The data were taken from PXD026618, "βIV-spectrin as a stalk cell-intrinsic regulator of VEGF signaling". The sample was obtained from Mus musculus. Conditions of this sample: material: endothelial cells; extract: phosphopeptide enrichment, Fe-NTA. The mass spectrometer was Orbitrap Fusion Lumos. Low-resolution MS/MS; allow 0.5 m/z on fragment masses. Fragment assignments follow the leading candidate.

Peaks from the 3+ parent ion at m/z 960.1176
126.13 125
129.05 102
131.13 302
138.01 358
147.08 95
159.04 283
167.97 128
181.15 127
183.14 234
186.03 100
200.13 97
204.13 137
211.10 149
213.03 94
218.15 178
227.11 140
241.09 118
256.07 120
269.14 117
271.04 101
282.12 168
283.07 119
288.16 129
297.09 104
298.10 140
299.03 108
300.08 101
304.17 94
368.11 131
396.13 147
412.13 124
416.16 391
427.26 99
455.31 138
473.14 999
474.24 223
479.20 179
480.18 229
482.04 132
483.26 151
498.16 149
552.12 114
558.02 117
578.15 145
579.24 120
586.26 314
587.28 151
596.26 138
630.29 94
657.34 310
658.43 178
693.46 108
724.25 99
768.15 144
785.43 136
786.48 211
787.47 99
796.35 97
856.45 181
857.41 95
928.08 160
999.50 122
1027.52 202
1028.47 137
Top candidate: unassigned
Neutral mass: 2877.331 Da